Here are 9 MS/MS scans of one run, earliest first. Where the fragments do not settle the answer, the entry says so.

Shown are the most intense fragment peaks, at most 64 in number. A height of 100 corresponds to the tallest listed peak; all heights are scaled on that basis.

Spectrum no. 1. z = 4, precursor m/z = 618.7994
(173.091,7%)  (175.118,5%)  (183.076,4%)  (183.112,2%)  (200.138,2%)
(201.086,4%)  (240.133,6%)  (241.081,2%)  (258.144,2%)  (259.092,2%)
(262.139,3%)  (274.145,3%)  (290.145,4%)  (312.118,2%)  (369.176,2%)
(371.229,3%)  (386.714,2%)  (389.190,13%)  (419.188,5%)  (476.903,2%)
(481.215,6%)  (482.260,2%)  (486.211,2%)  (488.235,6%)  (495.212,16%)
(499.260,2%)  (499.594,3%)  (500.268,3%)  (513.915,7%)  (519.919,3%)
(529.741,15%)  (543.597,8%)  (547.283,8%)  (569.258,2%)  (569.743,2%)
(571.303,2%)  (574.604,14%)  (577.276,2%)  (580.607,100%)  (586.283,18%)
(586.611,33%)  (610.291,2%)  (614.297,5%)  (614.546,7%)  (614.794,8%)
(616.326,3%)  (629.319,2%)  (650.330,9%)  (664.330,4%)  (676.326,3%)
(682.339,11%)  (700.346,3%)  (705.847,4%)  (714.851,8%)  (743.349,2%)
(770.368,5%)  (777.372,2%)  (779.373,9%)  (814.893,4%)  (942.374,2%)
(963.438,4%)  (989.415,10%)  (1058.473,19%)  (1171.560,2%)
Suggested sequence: QVEKN[+0.9840]DEDQKIEQDGVKPEDK (0.45) / QVEKNDEDQKIEQDGVKPEDK via the M+1 peak (0.05) / other (0.50)
Fragment ions (best match):
ion	m/z
y2	262.139
y4	488.235
y5	616.326
y7 2+	386.714
y7 3+	258.144
y11 2+	629.319
b8-NH3	942.374
a2	200.138
precursor-H2O 4+	614.297
precursor-NH3 4+	614.546
precursor-NH3 4+ M+1	614.794

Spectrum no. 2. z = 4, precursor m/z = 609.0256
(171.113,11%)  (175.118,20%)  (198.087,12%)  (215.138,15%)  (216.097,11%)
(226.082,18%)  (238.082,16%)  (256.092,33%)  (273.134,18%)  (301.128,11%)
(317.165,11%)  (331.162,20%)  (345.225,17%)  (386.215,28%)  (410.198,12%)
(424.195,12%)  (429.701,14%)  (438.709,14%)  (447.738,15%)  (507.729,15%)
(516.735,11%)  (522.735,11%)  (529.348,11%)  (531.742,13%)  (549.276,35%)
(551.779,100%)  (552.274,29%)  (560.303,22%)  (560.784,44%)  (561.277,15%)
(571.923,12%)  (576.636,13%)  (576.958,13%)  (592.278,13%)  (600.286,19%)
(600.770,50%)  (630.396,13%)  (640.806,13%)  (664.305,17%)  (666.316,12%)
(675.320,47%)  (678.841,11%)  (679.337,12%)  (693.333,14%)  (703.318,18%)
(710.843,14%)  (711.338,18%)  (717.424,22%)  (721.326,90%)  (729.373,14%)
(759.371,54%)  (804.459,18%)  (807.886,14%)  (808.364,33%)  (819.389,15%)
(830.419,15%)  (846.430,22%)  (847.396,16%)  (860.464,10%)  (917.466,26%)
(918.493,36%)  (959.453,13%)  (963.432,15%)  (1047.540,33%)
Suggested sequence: RSAAYN[+0.9840]GPPAS[+79.9663]PSHETGAFAHAR (0.90)
Modified residues: deamidation on N6 and phosphorylation on S11
Elemental formula: C101H150N33O36P
Cleavages seen: 11 of 22
From protein: Serine/threonine-protein kinase MARK1 (Mark1, Q8VHJ5)
Position in protein: 623-645
Organism: Mus musculus
Fragment ions:
ion	m/z
y1	175.118
y7	729.373
y8	830.419
y9	959.453
y11 2+	592.278
y12 2+	640.806
y15 2+	808.364
b4	386.215
b5	549.276
b6	664.305
b7	721.326
y13-H3PO4 2+	675.320
y14-H3PO4 2+	710.843
y15-H3PO4 2+	759.371
y16-H3PO4 2+	807.886
b7-H2O	703.318
a7	693.333

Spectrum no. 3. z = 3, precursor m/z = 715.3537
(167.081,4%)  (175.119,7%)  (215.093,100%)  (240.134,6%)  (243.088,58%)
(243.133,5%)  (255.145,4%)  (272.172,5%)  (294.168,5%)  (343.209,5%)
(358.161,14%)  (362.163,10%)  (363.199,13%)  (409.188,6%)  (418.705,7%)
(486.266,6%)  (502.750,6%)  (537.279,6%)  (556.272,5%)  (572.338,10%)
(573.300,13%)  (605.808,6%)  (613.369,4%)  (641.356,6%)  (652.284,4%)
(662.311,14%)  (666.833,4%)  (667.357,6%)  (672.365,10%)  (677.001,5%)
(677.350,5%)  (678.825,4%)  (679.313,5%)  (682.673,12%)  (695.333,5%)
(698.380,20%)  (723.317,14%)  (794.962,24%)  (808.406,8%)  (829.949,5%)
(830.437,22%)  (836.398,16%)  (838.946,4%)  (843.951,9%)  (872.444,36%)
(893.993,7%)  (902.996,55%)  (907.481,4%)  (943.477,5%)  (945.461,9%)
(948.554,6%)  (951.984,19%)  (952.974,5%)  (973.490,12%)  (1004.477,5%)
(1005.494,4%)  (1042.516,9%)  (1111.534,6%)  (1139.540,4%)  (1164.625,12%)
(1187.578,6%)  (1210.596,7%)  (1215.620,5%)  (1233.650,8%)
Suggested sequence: no confident match

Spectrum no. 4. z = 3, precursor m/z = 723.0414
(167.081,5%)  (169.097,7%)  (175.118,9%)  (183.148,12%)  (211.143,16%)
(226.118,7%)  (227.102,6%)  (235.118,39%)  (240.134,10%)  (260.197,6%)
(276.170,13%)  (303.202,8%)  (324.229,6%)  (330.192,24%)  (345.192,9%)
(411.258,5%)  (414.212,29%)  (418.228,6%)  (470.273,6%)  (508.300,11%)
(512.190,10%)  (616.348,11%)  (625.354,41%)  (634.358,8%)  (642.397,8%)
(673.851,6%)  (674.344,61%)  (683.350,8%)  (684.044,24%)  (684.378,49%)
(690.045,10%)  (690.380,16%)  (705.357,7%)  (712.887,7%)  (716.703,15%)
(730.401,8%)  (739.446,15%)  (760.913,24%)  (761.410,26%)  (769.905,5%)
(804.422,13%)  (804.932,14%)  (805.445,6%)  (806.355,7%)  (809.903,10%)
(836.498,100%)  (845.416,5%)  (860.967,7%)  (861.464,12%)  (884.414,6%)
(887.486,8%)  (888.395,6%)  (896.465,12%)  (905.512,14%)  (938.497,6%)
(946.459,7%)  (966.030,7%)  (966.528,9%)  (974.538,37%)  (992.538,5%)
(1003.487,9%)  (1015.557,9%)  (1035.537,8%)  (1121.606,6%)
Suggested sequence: HPLLSPGGPQS[+79.9663]PLRGSTGSLK via the M+1 peak (0.85) / other (0.15)
Modified residues: phosphorylation on S11
Elemental formula: C91H153N28O31P
Cleavages seen: 5 of 20
From protein: Calmodulin-regulated spectrin-associated protein 3 (Camsap3, Q80VC9)
Position in protein: 358-378
Organism: Mus musculus
Fragment ions:
ion	m/z
y2	260.197
y8	805.445
y10 2+	508.300
y16 2+	809.903
b2	235.118
y16-H3PO4 2+	760.913
y17-H3PO4 2+	804.422
y18-H3PO4 2+	860.967
y20-H3PO4 2+	966.030
b3-H2O	330.192
b7-H2O	684.378
b10-H2O	966.528
b18-H3PO4 2+	861.464
precursor-H3PO4 3+	690.045
precursor-H2O 3+	716.703
PLL internal	324.229
PLLS internal	411.258
precursor-H3PO4 3+ M+1	690.380
y16-H3PO4 2+ M+1	761.410

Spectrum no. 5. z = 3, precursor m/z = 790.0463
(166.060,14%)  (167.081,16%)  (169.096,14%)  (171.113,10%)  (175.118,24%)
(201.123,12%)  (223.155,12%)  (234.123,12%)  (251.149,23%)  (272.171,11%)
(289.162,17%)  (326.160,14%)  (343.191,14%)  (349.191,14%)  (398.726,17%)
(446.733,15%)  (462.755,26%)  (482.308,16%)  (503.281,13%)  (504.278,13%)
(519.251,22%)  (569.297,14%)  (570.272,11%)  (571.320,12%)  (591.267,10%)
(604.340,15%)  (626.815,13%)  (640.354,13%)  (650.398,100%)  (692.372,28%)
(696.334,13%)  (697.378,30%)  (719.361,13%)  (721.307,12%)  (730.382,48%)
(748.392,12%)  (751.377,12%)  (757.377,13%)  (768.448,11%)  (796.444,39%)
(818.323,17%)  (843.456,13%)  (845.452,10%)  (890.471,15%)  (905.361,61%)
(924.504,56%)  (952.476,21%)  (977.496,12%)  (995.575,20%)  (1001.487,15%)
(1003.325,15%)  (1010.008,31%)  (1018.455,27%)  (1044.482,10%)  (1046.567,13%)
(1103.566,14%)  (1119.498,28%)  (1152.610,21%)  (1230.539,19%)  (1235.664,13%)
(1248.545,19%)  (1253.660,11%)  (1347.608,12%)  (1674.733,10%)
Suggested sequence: VGPVSTVGVTAS[+79.9663]LTT[+79.9663]EPPIEPR via the M+1 peak (0.35) / RYAEEEMYRPHPAFYRPR (0.10) / VGPVSTVGVT[+79.9663]ASLTT[+79.9663]EPPIEPR via the M+1 peak (0.05) / other (0.50)
Fragment ions (best match):
ion	m/z
y1	175.118
y2	272.171
y8	1018.455
y9	1119.498
b7	640.354
b8	697.378
b9	796.444

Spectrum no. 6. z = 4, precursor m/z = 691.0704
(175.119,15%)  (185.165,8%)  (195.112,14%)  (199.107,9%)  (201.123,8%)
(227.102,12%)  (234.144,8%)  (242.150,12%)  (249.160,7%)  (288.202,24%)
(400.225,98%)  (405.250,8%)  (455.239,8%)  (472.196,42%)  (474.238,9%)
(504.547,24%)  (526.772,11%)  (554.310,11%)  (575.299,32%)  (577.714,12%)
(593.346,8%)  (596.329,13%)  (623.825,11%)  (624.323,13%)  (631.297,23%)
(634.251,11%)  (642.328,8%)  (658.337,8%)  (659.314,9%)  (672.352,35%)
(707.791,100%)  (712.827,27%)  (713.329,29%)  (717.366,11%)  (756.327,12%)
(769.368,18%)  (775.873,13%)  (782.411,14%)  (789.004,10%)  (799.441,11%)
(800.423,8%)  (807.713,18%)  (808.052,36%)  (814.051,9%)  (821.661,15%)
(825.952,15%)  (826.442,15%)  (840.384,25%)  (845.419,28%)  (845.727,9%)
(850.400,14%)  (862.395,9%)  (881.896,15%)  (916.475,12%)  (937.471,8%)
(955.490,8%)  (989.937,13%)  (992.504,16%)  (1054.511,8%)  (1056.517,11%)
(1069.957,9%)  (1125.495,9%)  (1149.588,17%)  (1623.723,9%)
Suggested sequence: LQNLRAS[+79.9663]C[+57.0215]EALYSEMDPEERLR via the M+1 peak (0.90)
Modified residues: phosphorylation on S7 and carbamidomethylation on C8
Elemental formula: C111H183N34O42PS2
Cleavages seen: 7 of 21
From protein: Voltage-dependent N-type calcium channel subunit alpha-1B (Cacna1b, O55017)
Position in protein: 777-798
Organism: Mus musculus
Fragment ions:
ion	m/z
y1	175.119
y2	288.202
y6	799.441
y6 2+	400.225
y10 2+	631.297
y11 2+	712.827
y12 2+	769.368
b2	242.150
y6-NH3	782.411
b9-H3PO4	1054.511
y11 2+ M+1	713.329

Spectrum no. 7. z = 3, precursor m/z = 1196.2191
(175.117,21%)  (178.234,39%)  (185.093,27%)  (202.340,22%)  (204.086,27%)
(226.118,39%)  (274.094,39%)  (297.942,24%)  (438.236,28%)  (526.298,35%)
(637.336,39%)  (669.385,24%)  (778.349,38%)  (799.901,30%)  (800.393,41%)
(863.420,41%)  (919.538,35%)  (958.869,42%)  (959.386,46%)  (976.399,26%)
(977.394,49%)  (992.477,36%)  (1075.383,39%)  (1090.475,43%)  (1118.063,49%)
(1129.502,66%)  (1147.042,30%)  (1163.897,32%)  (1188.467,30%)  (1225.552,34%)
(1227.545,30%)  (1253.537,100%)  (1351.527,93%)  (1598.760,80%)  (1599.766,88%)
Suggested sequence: RSES[+79.9663]YQEDIYPPTAAAQPSLTAHEWLSGMNR via the M+1 peak (0.45) / RS[+79.9663]ESYQEDIYPPTAAAQPSLTAHEWLSGMNR via the M+1 peak (0.40)
From protein: Coronin-2A (Coro2a, Q8C0P5)
Position in protein: 360-390
Organism: Mus musculus
Fragment ions (best match):
ion	m/z
y1	175.117
y7	863.420
y8	992.477
y9	1129.502
y14	1598.760
y14 2+	799.901
y21 2+	1118.063
b8	1075.383
b9	1188.467
b10	1351.527
b8-H3PO4	977.394
b9-H3PO4	1090.475
b10-H3PO4	1253.537
PS internal	185.093
QP internal	226.118
PPTAA internal	438.236
y14 M+1	1599.766

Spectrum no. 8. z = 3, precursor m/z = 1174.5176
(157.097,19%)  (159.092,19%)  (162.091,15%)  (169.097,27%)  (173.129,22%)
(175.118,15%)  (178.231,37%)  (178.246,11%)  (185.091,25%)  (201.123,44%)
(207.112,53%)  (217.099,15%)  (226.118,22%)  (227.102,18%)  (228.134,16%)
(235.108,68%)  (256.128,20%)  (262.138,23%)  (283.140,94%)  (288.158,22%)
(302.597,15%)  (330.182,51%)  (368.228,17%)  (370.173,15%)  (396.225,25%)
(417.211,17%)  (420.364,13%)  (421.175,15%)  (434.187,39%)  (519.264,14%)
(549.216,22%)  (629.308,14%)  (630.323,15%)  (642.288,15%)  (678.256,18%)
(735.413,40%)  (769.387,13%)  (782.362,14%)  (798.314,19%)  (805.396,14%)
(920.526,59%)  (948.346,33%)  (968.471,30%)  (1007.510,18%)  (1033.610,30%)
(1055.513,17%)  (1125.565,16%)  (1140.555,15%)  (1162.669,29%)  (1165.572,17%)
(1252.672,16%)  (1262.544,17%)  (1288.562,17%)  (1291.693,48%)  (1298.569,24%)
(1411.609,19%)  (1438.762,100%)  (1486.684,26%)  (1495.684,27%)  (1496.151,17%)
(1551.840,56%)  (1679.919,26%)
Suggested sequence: M[+15.9949]AS[+79.9663]TTT[+79.9663]C[+57.0215]TRFTDEYQLFEELGKGAFSVVR via the M+1 peak (0.10) / M[+15.9949]AS[+79.9663]TT[+79.9663]TC[+57.0215]TRFTDEYQLFEELGKGAFSVVR via the M+1 peak (0.10) / M[+15.9949]AS[+79.9663]T[+79.9663]TTC[+57.0215]TRFTDEYQLFEELGKGAFSVVR via the M+1 peak (0.10) / M[+15.9949]AS[+79.9663]TTTC[+57.0215]TRFT[+79.9663]DEYQLFEELGKGAFSVVR via the M+1 peak (0.05) / other (0.65)
Fragment ions (best match):
ion	m/z
y1	175.118
y7	735.413
y9	920.526
y10	1033.610
y12	1291.693
y13	1438.762
y14	1551.840

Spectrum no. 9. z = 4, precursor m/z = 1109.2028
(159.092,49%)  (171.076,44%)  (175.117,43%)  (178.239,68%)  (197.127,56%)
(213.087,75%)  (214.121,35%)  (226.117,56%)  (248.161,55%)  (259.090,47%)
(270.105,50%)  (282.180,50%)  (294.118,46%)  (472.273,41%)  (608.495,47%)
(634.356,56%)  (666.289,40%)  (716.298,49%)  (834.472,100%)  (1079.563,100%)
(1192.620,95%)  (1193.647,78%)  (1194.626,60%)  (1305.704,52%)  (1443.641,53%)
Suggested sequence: no peptide assigned

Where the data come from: This sample is of Mus musculus origin. The sample: strain: C57; material: sensorimotor cortex homogenate; treatment: alpha-synuclein preformed fibrils; time: 3 months post-injection; extract: phosphopeptide enrichment (PolyMAC). enzyme=trypsin. Data were collected with HCD fragmentation on Orbitrap Fusion Lumos.